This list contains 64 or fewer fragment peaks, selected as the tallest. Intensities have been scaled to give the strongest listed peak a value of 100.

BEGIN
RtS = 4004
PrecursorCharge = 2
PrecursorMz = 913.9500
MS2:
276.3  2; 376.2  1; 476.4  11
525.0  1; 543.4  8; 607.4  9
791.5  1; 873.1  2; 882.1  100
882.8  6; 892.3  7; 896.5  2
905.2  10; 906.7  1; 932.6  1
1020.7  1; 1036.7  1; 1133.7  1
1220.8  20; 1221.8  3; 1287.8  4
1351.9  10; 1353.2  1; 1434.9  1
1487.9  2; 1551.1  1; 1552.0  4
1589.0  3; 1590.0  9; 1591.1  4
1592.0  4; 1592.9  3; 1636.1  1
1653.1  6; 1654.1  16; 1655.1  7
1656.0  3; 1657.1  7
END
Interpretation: [TMT6plex]-M[Dioxidation]VDSLQTSLDAETR (90%)
Monoisotopic mass: 1825.8930 Da | Error: -4.2 ppm | Explained intensity: 28% | Cleavages seen: 5 of 13 | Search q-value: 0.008
Labelled peaks: 276.3 -> y2, 476.4 -> y4, 607.4 -> b3, 905.2 -> prec-H2O++, 1036.7 -> b7, 1220.8 -> y11, 1221.8 -> y11 iso1, 1351.9 -> b10, 1552.0 -> b12, 1653.1 -> b13

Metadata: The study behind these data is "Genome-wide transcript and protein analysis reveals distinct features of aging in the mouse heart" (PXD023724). The analysed material came from Mus musculus. Experimental condition: strain: Diversity Outbred; material: heart; mixed in run: 10 mice of ages 6, 12 and 18 months, both sexes. Digestion was done with trypsin. MS instrument: Orbitrap Fusion | fragmentation: CID. MS2 resolution: low (0.5 m/z tolerance).